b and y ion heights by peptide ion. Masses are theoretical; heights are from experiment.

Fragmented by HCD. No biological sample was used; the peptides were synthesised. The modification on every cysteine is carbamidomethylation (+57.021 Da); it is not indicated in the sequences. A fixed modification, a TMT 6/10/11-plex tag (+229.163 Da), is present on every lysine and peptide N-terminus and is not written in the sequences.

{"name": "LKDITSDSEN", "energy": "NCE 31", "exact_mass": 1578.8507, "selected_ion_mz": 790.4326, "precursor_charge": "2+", "mz": [133.061,262.103,343.254,349.135,515.339,551.194,558.855,616.369,652.242,659.885,700.512,724.406,765.326,815.539,928.623,1029.671,1231.730,1237.611], "rel_int": [50,20,50,20,140,10,70,999,10,240,20,569,20,100,30,20,30,10], "assignment": ["y(1)","y(2)","b(1)","y(3)","b(5)^2","y(5)","b(6)^2","b(7)^2","y(6)","b(8)^2","b(2)","b(9)^2","y(7)","b(3)","b(4)","b(5)","b(7)","y(9)"]}

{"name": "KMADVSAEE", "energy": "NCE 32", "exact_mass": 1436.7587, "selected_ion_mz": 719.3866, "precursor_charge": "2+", "mz": [148.060,277.103,348.140,435.172,452.770,502.304,545.820,581.339,587.428,645.860,718.469,789.506,904.533,1003.601,1090.633,1161.670], "rel_int": [30,30,10,10,999,240,519,370,50,480,20,20,90,40,30,20], "assignment": ["y(1)","y(2)","y(3)","y(4)","b(4)^2","b(5)^2","b(6)^2","b(7)^2","b(1)","b(8)^2","b(2)","b(3)","b(4)","b(5)","b(6)","b(7)"]}

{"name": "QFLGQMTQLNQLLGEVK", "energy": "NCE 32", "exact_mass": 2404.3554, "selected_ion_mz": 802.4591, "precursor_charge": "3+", "mz": [120.081,358.229,376.276,475.344,505.297,604.387,618.381,661.408,675.403,774.492,887.576,934.502,1015.635,1035.549,1129.678,1163.608,1242.762,1276.692,1390.735], "rel_int": [49,73,536,341,97,171,219,999,73,634,195,171,49,171,73,195,24,97,73], "assignment": ["imm. F","b(1)","y(1)","y(2)","b(2)","y(3)","b(3)","y(4)","b(4)","y(5)","y(6)","b(6)","y(7)","b(7)","y(8)","b(8)","y(9)","b(9)","b(10)"]}

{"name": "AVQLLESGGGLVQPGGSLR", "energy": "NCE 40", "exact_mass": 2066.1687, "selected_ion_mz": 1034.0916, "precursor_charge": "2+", "mz": [175.119,288.203,301.207,375.235,400.276,432.257,489.278,528.334,586.331,641.418,714.389,754.502,813.458,883.545,926.542,970.577,983.563,1027.599,1040.585,1084.620,1097.606,1141.641,1184.638,1254.725,1313.681,1353.794,1426.765,1539.849,1667.907,1766.976,1893.064], "rel_int": [310,60,969,20,689,40,30,999,430,559,100,250,80,190,60,70,70,40,80,70,180,200,440,90,250,40,300,190,140,70,30], "assignment": ["y(1)","y(2)","b(1)","y(3)","b(2)","y(4)","y(5)","b(3)","y(6)","b(4)","y(7)","b(5)","y(8)","b(6)","y(9)","b(7)","y(10)","b(8)","y(11)","b(9)","y(12)","b(10)","y(13)","b(11)","y(14)","b(12)","y(15)","y(16)","y(17)","y(18)","b(18)"]}

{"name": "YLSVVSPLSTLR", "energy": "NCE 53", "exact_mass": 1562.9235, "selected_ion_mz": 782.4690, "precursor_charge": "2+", "mz": [175.119,288.203,389.251,393.234,476.283,506.318,593.350,686.420,692.418,773.452,791.486,872.520,878.518,1058.620], "rel_int": [719,80,50,889,70,519,999,70,440,30,150,10,60,20], "assignment": ["y(1)","y(2)","y(3)","b(1)","y(4)","b(2)","b(3)","y(6)","b(4)","y(7)","b(5)","y(8)","b(6)","y(10)"]}

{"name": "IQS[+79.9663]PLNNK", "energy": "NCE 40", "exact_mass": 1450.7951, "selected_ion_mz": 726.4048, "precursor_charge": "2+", "mz": [343.254,376.276,471.313,490.319,604.362,717.446,814.498], "rel_int": [859,939,490,460,559,90,999], "assignment": ["b(1)","y(1)","b(2)","y(2)","y(3)","y(4)","y(5)"]}

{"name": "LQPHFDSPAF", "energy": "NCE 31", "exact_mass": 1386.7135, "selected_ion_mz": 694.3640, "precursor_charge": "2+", "mz": [166.086,237.123,334.176,343.254,421.208,426.750,471.313,484.264,527.780,576.306,611.825,705.424,852.493,917.415,967.520,1054.552], "rel_int": [114,102,624,204,148,216,795,999,885,511,818,601,182,102,647,522], "assignment": ["y(1)","y(2)","y(3)","b(1)","y(4)","b(5)^2","b(2)","b(6)^2","b(7)^2","b(8)^2","b(9)^2","b(4)","b(5)","y(8)","b(6)","b(7)"]}

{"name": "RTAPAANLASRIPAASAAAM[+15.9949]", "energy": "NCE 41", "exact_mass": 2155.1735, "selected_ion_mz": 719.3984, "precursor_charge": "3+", "mz": [166.053,237.090,244.163,279.682,308.127,328.208,363.727,386.271,399.245,456.267,487.319,512.809,548.327,558.356,591.843,655.409,669.894,726.446,797.483,810.481,845.999,889.515,911.526,925.034,960.552,1024.610,1095.647,1182.679], "rel_int": [999,480,20,10,50,30,60,100,70,280,20,100,120,50,50,90,240,120,80,100,110,230,500,150,80,20,30,10], "assignment": ["y(1)","y(2)","b(2)^2","b(3)^2","y(3)","b(4)^2","b(5)^2","b(1)","b(6)^2","b(7)^2","b(2)","b(8)^2","b(9)^2","b(3)","b(10)^2","b(4)","b(11)^2","b(5)","b(6)","b(14)^2","b(15)^2","b(16)^2","b(7)","b(17)^2","b(18)^2","b(8)","b(9)","b(10)"]}

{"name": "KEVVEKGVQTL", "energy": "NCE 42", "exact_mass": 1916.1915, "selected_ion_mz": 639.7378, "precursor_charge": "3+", "mz": [132.102,233.150,294.218,358.739,361.208,408.273,457.807,522.329,665.893,700.958,716.471,729.468,779.003,815.539,843.032,874.556,914.608,1003.599,1043.650,1102.667,1201.735,1330.778,1400.908], "rel_int": [190,190,130,999,30,500,220,240,10,220,150,260,110,130,50,80,70,70,80,60,30,20,10], "assignment": ["y(1)","y(2)","b(1)^2","b(2)^2","y(3)","b(3)^2","b(4)^2","b(5)^2","y(10)^2","b(6)^2","b(2)","b(7)^2","b(8)^2","b(3)","b(9)^2","y(6)","b(4)","y(7)","b(5)","y(8)","y(9)","y(10)","b(6)"]}

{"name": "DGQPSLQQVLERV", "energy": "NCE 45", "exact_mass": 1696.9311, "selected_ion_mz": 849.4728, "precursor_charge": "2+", "mz": [274.187,345.197,402.219,403.230,516.314,530.277,615.382,627.330,714.362,743.441,827.446,871.500,955.505,1071.616,1083.563,1168.668,1353.749,1424.758], "rel_int": [280,639,490,70,140,999,70,80,340,70,260,50,200,30,110,180,170,30], "assignment": ["y(2)","b(1)","b(2)","y(3)","y(4)","b(3)","y(5)","b(4)","b(5)","y(6)","b(6)","y(7)","b(7)","y(9)","b(8)","y(10)","y(12)","b(11)"]}